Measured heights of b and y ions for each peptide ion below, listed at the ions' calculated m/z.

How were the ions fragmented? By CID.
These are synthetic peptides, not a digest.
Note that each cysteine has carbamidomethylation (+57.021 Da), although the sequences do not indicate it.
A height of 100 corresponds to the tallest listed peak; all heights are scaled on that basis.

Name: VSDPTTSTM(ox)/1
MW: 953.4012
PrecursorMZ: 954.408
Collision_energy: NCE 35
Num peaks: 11
354.133 3 y3
399.187 2 b4
455.181 15 y4
500.235 4 b5
556.228 3 y5
601.283 41 b6
653.281 100 y6
688.315 48 b7
768.308 35 y7
789.362 55 b8
855.340 2 y8

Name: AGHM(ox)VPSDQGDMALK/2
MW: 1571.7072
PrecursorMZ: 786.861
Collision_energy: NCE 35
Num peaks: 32
260.197 1 y2
266.125 6 b3
331.234 1 y3
413.160 11 b4
462.274 8 y4
470.203 1 b9++
498.714 1 b10++
512.229 31 b5
531.250 3 y10++
556.227 1 b11++
577.301 1 y5
609.281 2 b6
621.748 1 b12++
634.323 4 y6
654.302 2 y12++
657.266 4 b13++
696.313 1 b7
713.808 7 b14++
722.832 73 y13++
751.342 7 y14++
762.381 15 y7
811.340 11 b8
877.408 2 y8
939.399 2 b9
964.440 4 y9
1061.493 100 y10
1111.447 6 b11
1160.562 19 y11
1242.488 2 b12
1307.597 9 y12
1313.525 4 b13
1426.609 4 b14

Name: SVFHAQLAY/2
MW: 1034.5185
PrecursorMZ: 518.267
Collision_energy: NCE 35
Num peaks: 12
182.081 37 y1
187.108 2 b2
253.118 15 y2
366.202 8 y3
392.211 7 b7++
427.730 50 b8++
471.235 1 b4
542.272 1 b5
670.331 15 b6
783.415 30 b7
849.425 7 y7
854.452 100 b8

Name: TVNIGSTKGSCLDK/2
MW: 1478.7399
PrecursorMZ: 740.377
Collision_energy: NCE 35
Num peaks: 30
262.140 4 y2
315.166 14 b3
375.224 4 y3
428.250 7 b4
454.729 1 y8++
485.272 2 b5
526.756 6 y10++
535.254 5 y4
553.269 5 b11++
572.304 2 b6
583.298 12 y11++
609.811 3 b12++
622.286 8 y5
640.319 100 y12++
667.324 2 b13++
673.352 2 b7
679.308 31 y6
689.853 6 y13++
801.446 1 b8
807.403 9 y7
858.468 4 b9
908.451 11 y8
945.500 4 b10
995.483 21 y9
1052.504 78 y10
1105.531 7 b11
1165.588 12 y11
1218.615 4 b12
1279.631 13 y12
1333.642 15 b13

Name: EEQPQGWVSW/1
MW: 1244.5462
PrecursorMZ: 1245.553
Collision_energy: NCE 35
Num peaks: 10
577.277 2 y4
612.262 2 b5
634.298 3 y5
669.284 3 b6
762.357 2 y6
855.363 35 b7
859.410 99 y7
954.432 100 b8
987.468 17 y8
1041.464 41 b9

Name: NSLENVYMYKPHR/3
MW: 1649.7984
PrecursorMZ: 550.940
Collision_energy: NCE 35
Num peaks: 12
202.082 5 b2
269.166 2 y4++
315.166 8 b3
409.231 3 y3
416.218 3 y6++
444.209 2 b4
497.750 7 y7++
604.306 19 y9++
668.827 88 y10++
670.321 8 b11++
725.369 100 y11++
768.885 11 y12++

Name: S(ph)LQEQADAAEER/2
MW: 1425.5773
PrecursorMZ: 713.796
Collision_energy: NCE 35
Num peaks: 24
281.090 7 b2
304.162 24 y2
345.656 1 y6++
381.175 2 y7++
409.148 29 b3
433.204 81 y3
504.241 60 y4
509.725 14 y9++
538.191 29 b4
573.755 70 y10++
575.278 50 y5
630.297 8 y11++
666.249 45 b5
690.305 87 y6
737.287 26 b6
761.342 100 y7
852.313 14 b7
889.401 76 y8
923.351 3 b8
994.388 12 b9
1018.444 78 y9
1123.430 15 b10
1146.502 3 y10
1252.473 7 b11

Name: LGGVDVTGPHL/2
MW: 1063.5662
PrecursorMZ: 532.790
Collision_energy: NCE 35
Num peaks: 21
171.113 6 b2
228.134 12 b3
269.161 6 y2
327.203 15 b4
366.214 6 y3
419.227 2 y8++
423.235 43 y4
442.230 15 b5
447.738 8 y9++
467.243 21 b10++
476.248 29 y10++
524.283 63 y5
541.298 8 b6
623.351 27 y6
642.346 14 b7
699.367 3 b8
738.378 100 y7
837.446 7 y8
894.468 25 y9
933.479 2 b10
951.489 22 y10

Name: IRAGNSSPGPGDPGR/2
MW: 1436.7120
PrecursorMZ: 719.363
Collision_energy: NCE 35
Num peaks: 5
329.193 50 y3
655.316 2 y7
686.358 2 b7
752.369 2 y8
1109.533 100 b12

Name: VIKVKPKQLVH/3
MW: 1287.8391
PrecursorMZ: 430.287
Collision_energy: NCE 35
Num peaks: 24
156.077 18 y1
171.131 1 b3++
213.160 9 b2
255.145 3 y2
284.713 1 b5++
312.695 1 y5++
333.239 4 b6++
341.255 5 b3
361.221 6 y6++
368.229 3 y3
397.287 31 b7++
440.323 4 b4
461.316 12 b8++
474.803 23 y8++
496.288 4 y4
517.858 12 b9++
538.851 100 y9++
567.392 50 b10++
568.418 5 b5
595.393 23 y10++
721.436 12 y6
793.566 3 b7
849.531 3 y7
921.624 10 b8

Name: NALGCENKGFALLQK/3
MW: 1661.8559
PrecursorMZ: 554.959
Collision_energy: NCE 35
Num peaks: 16
186.087 5 b2
299.171 8 b3
388.255 1 y3
501.340 2 y4
509.806 1 y9++
546.251 3 b10++
572.377 4 y5
574.327 1 y10++
638.311 1 b12++
654.342 5 y11++
682.853 78 y12++
719.445 2 y6
739.395 100 y13++
759.309 2 b7
774.914 4 y14++
776.466 3 y7